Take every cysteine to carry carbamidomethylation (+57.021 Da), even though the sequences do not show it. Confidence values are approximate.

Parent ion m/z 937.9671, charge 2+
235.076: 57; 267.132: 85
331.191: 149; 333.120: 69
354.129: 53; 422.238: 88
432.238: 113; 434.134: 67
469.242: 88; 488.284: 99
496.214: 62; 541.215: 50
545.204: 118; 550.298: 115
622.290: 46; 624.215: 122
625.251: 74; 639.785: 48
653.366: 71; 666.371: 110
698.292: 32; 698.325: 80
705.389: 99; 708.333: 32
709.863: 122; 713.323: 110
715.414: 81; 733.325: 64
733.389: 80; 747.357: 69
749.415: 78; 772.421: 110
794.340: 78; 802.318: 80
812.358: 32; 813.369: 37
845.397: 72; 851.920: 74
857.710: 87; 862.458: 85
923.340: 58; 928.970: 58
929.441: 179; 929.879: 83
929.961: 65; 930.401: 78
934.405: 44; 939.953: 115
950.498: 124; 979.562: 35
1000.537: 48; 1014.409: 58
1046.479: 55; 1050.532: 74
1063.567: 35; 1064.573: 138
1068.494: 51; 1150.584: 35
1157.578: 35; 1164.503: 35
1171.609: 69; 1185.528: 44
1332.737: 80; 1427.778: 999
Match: TACDPPAVLSNVFATPSK, 90%
PTMs: only the fixed ones; Monoisotopic mass: 1873.9244 Da; Error: -2.5 ppm; Explained intensity: 38%; Bonds covered: 9 of 17; Protein match: Complement component C7 (c7b, A0A6P6M1N7); Location: 617-634; Measured neutral mass: 1873.920 Da; Order taken from the database: T1-A2, P6-V8, S10-N11, V12-A14, P16-K18
Peak labels: 331.191: y3, 432.238: y4, 749.415: y7, 950.498: y9, 1063.567: y10, 1427.778: y14, 851.920: y16^2+, 333.120: b3, 545.204: b5, 812.358: b8, 705.389: y14-18^2+, 794.340: b8-18, 928.970: p-18^2+, 929.441: p-17^2+

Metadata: Digestion: trypsin. Measured on timsTOF Pro.